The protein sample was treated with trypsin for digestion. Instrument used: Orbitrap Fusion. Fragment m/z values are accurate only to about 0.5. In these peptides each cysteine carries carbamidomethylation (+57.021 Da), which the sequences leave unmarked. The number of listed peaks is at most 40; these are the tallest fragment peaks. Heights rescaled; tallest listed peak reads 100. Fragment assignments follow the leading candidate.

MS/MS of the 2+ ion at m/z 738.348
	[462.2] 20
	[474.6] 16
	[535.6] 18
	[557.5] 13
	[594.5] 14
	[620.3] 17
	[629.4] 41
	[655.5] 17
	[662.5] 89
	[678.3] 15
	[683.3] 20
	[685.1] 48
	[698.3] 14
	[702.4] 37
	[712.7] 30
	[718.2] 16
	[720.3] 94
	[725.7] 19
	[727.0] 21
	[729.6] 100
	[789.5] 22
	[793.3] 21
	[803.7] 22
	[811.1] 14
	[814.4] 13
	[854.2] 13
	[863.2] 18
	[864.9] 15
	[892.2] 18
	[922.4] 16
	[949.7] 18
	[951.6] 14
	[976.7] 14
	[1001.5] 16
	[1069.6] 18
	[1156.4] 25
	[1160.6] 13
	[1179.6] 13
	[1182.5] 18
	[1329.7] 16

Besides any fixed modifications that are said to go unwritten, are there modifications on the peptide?
No.

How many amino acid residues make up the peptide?
Its length is 13 residues.

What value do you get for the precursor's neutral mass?
That works out to 1474.681 Da: (m/z − 1.00728) × 2.

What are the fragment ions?
y9^2+ (535.6) | y11^2+ (629.4) | y6 (662.5) | b6 (683.3) | p-18^2+ (729.6) | y7 (793.3) | b7 (814.4) | y8 (922.4) | y9 (1069.6) | y10 (1156.4) | b12 (1329.7)

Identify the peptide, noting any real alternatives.
FATSFEMPGFDVK
Est. probability: 99%

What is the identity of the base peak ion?
m/z 729.6 is identified as p-18^2+, representing the whole peptide after loss of water.

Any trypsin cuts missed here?
Missed sites: 0.

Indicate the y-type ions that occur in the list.
y6, y7, y8, y9, y10 and y11.

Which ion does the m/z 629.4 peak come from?
The ion observed at m/z 629.4 is y11^2+. It represents the last 11 residues (TSFEMPGFDVK), charge 2+.